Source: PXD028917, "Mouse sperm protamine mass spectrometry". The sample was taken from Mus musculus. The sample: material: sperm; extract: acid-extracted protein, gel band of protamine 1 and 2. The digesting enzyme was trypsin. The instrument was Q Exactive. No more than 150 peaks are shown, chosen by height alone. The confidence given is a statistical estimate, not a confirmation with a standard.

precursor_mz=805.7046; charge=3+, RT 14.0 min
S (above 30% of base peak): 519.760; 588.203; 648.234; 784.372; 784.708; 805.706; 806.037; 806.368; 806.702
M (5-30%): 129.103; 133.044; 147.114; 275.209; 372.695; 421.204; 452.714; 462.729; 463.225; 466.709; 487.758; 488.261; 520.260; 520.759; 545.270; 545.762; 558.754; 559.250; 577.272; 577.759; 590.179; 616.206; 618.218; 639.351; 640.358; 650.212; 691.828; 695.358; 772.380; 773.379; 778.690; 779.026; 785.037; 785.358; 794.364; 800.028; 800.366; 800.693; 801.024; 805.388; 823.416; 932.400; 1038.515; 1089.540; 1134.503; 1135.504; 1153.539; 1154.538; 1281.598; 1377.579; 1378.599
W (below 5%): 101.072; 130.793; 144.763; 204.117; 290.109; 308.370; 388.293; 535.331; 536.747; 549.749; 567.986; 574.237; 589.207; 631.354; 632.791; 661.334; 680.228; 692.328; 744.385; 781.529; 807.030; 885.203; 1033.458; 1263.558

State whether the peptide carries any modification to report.
Yes, namely carbamidomethylation on C1, carbamidomethylation on C8, deamidation on N12, carbamidomethylation on C16 and oxidation on M17.

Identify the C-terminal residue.
Residue: lysine (K).

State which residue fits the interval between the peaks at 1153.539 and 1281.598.
Observed 128.059, residue mass 128.059, matched to glutamine (Q).

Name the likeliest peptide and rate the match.
C[Carbamidomethyl]LRGEGVC[Carbamidomethyl]TTQN[Deamidated]SQQC[Carbamidomethyl]M[Oxidation]LKK - secure, 99%

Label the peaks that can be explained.
y1 = 147.114; y2 = 275.209; y3 = 388.293; y4 = 535.331; y5 = 695.358; y6 = 823.416; y8 = 1038.515; y8^2 = 519.760; y9 = 1153.539; y9^2 = 577.272; y10 = 1281.598; y11^2 = 691.828; b7 = 772.380; b8 = 932.400; b8^2 = 466.709; b9 = 1033.458; b10 = 1134.503; b12 = 1377.579; y1-H2O = 129.103; y8-CH4SO^2 = 487.758; y9-CH4SO = 1089.540; y9-CH4SO^2 = 545.270; y10-NH3^2 = 632.791; b10-H2O^2 = 558.754; b10-NH3^2 = 559.250; a1 = 133.044; a7 = 744.385; precursor-CH4SO^3 = 784.372; precursor-NH3^3 = 800.028; precursor^3 = 805.706; Imm-Q = 101.072; y8-CH4SO^2 M+1 = 488.261; y8^2 M+1 = 520.260; y8^2 M+2 = 520.759; y11^2 M+1 = 692.328; b7 M+1 = 773.379; precursor-CH4SO^3 M+1 = 784.708; precursor-CH4SO^3 M+2 = 785.037; precursor-NH3^3 M+1 = 800.366; precursor^3 M+1 = 806.037; precursor^3 M+2 = 806.368; precursor^3 M+3 = 806.702; y9 M+1 = 1154.538

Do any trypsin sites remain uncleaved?
The sequence shows 2: after R3 and K19.

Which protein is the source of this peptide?
Acrosomal protein SP-10 (Acrv1, P50289), residues 198 to 217.

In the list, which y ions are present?
y1, y2, y3, y4, y5, y6, y8, y9, y10 and y11.